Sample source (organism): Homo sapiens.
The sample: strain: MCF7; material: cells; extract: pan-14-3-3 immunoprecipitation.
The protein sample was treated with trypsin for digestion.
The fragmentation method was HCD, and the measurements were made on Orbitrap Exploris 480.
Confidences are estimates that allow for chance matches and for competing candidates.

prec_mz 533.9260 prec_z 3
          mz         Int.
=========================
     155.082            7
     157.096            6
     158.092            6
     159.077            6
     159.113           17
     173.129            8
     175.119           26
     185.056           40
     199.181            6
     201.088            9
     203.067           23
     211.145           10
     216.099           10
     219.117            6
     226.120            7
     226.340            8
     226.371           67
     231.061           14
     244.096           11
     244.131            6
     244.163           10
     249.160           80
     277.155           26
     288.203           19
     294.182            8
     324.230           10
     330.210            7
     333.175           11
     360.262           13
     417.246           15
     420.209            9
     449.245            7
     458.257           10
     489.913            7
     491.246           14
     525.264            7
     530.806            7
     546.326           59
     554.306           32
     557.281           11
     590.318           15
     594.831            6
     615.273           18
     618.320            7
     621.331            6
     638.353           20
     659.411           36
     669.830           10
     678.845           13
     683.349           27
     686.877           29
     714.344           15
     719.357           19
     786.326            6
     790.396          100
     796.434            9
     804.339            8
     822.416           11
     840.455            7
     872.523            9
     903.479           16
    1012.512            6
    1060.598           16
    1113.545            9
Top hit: DQDKTDTLEHELR (99%)
PTMs: none
Monoisotopic mass: 1598.7536 Da
Precursor error: +1.6 ppm
Cleavages seen: 11 of 12
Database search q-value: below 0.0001
From protein: Tax1-binding protein 1 (TAX1BP1, Q86VP1)
Location: 420-432
Species: Homo sapiens
Order not fixed by the main ion series: D1-Q2
Labelled peaks: 158.092: y1-NH3 | 175.119: y1 | 216.099: a2 | 244.096: b2 | 288.203: y2 | 333.175: y5-H2O^2 | 417.246: y3 | 449.245: y7^2 | 554.306: y4 | 557.281: y9^2 | 621.331: y10^2 | 669.830: y11-H2O^2 | 678.845: y11^2 | 683.349: y5 | 786.326: b7-H2O | 796.434: y6 | 804.339: b7 | 1012.512: y8 | 1113.545: y9